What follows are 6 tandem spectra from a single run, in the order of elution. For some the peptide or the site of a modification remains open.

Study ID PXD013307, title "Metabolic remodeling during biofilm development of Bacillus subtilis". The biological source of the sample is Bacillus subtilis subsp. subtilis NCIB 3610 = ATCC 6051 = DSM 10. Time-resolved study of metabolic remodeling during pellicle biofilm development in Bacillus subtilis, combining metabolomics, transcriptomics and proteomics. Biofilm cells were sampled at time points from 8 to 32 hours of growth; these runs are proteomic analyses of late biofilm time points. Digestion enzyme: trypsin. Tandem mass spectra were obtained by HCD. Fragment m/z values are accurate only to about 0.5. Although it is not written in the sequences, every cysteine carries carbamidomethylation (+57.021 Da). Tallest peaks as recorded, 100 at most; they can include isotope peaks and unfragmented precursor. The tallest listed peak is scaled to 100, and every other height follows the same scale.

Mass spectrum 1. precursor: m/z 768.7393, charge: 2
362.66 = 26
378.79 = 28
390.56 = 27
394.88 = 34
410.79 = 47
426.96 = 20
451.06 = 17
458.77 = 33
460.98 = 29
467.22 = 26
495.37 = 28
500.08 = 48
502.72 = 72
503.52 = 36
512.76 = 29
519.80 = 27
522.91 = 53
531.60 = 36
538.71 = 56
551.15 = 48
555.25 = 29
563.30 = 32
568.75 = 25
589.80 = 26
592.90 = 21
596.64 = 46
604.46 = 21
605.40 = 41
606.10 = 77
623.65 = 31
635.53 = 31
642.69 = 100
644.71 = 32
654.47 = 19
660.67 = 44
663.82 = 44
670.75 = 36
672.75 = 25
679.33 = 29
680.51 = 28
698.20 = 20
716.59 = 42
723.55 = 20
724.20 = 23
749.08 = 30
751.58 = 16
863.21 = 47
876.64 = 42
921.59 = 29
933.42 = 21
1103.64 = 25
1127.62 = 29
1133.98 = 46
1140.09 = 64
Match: unknown

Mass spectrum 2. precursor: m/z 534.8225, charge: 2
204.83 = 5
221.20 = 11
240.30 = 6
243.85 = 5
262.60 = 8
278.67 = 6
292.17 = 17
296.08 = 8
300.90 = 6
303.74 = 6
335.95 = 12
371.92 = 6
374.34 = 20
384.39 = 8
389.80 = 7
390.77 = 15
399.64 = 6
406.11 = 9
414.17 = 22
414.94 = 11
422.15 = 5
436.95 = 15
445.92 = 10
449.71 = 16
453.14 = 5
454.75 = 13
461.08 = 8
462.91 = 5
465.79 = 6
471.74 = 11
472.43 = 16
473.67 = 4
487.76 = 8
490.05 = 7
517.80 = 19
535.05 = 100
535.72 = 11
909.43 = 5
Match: no confident match

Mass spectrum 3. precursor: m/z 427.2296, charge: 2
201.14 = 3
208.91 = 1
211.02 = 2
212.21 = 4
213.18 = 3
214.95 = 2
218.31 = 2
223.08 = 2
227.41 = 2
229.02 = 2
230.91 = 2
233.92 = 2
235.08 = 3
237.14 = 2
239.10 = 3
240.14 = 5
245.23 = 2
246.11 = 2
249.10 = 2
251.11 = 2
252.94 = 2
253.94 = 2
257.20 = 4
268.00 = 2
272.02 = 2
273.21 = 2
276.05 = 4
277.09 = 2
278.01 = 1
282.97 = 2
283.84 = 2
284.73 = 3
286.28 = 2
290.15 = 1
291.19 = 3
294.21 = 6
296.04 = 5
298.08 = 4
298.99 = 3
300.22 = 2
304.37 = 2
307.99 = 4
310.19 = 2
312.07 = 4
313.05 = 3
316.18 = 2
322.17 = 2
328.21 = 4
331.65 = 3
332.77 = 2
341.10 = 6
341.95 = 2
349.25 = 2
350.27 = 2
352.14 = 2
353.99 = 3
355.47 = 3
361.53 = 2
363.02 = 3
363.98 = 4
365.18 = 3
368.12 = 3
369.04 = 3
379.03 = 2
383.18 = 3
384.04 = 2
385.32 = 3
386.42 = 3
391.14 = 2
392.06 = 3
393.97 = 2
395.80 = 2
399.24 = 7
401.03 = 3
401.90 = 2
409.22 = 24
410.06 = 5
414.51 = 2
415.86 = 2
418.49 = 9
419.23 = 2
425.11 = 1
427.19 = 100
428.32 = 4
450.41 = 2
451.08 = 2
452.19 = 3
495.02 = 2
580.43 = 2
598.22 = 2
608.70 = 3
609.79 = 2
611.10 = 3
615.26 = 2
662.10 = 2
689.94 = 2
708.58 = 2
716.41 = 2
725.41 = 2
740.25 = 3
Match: no reliable match

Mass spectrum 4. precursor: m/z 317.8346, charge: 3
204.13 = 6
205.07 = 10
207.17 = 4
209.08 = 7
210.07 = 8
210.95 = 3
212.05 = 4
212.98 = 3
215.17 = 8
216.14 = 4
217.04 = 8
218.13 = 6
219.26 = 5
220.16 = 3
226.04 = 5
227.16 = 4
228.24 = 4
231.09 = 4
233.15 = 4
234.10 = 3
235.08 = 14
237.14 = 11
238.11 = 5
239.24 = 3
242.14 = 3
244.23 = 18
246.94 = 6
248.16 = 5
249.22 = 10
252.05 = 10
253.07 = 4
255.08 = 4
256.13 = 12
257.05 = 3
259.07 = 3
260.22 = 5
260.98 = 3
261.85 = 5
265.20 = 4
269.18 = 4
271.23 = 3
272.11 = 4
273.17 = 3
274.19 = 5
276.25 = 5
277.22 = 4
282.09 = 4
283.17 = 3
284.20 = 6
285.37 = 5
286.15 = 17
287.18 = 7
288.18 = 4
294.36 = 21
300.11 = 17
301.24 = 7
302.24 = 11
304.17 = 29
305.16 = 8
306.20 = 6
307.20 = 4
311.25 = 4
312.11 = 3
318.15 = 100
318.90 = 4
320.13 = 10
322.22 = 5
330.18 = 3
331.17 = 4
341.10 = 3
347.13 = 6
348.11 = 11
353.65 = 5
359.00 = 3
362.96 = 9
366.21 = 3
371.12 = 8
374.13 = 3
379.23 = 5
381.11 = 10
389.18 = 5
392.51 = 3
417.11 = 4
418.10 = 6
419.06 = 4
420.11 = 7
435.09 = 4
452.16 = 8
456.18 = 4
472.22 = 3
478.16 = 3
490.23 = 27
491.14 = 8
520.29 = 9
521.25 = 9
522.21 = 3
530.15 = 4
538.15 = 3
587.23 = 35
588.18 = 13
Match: no confident match

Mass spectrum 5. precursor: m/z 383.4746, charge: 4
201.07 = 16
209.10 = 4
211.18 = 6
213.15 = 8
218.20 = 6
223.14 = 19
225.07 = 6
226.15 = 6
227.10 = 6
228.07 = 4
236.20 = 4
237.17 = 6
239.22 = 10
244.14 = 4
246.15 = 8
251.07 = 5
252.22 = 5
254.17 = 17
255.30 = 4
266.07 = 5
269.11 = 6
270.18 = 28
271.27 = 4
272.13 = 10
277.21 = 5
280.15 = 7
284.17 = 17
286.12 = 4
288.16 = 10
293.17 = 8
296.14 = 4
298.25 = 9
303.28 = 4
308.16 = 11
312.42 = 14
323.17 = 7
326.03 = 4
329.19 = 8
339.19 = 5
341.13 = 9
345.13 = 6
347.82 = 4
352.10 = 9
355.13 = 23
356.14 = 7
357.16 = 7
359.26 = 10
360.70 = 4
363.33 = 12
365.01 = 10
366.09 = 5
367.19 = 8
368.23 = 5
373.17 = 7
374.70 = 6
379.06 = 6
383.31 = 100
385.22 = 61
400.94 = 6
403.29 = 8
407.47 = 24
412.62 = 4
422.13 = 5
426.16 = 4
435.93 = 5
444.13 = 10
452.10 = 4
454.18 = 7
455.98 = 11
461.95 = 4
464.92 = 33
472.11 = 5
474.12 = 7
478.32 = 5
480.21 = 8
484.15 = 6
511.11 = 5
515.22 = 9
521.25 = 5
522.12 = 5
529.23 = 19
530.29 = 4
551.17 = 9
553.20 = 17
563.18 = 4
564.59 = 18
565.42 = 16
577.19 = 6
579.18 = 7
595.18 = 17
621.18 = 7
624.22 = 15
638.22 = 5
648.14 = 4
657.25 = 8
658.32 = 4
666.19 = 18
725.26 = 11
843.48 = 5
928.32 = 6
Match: unknown

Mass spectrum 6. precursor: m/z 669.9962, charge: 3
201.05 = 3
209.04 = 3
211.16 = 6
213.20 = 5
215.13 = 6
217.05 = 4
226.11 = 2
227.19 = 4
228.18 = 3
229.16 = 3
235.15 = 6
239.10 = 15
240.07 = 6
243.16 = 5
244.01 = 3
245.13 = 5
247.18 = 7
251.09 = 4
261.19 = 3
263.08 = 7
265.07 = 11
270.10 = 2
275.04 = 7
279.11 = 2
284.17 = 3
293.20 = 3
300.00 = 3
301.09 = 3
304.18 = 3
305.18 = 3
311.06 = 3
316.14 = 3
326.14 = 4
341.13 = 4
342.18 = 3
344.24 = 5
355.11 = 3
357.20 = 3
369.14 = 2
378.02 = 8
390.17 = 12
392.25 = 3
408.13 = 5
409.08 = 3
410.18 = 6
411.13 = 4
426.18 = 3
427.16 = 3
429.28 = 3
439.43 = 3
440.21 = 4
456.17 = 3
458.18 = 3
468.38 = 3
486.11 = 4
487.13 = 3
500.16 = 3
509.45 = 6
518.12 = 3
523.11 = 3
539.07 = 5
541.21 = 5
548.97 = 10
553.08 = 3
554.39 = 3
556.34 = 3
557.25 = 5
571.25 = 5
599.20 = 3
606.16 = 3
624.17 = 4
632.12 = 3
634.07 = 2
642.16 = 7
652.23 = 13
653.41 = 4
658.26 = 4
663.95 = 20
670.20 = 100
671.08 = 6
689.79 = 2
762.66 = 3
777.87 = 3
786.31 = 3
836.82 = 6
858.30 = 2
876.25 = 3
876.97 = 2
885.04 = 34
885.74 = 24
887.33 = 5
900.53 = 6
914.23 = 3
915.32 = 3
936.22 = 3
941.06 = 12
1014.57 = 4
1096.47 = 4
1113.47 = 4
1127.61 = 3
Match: unassigned